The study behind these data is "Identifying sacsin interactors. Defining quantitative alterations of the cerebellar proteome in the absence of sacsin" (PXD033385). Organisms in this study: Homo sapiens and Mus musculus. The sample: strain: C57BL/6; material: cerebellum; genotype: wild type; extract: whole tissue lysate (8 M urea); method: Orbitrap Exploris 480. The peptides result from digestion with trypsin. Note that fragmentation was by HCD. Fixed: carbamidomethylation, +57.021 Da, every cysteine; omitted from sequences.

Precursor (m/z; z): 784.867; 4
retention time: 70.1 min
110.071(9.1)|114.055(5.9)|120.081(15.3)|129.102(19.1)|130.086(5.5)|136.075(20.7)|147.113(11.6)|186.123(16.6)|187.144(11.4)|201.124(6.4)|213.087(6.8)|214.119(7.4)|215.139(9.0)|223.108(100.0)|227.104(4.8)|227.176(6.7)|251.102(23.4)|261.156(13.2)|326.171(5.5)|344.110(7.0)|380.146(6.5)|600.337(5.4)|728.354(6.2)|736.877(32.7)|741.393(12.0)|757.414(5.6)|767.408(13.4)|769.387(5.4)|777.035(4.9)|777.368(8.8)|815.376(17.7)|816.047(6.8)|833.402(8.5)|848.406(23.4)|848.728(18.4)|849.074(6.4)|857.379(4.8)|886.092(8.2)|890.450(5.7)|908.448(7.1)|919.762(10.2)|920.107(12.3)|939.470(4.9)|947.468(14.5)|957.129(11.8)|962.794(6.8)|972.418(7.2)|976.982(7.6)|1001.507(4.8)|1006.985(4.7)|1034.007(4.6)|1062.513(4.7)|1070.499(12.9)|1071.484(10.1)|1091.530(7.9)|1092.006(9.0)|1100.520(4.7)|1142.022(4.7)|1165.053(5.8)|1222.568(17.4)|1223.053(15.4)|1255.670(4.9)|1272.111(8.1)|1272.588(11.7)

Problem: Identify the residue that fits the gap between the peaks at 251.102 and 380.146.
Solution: The peaks are 129.044 apart, matching glutamate (E) with residue mass 129.043.

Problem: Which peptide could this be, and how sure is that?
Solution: SYETLVDFDNHLDDIRSDWTNPEINK, confident, 99%

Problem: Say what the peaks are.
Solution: y1 (147.113); y2 (261.156); y5 (600.337); y8 (1001.507); y12++ (736.877); y15++ (908.448); y16++ (976.982); y17++ (1034.007); y18++ (1091.530); y19++ (1165.053); y19+++ (777.035); y20++ (1222.568); y20+++ (815.376); y21++ (1272.111); y21+++ (848.406); y22+++ (886.092); y23+++ (919.762); y24+++ (962.794); b2 (251.102); b3 (380.146); y1-H2O (129.102); y1-NH3 (130.086); y12-NH3++ (728.354); a2 (223.108); internal TL-CO (187.144); internal TL (215.139); internal PE (227.104); imm. H (110.071); imm. F (120.081); imm. Y (136.075); y19+++ iso1 (777.368)

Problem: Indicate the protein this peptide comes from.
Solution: ER membrane protein complex subunit 8 (Emc8, O70378, Mus musculus), residues 176 to 201 (other genes whose proteins hold it: 1).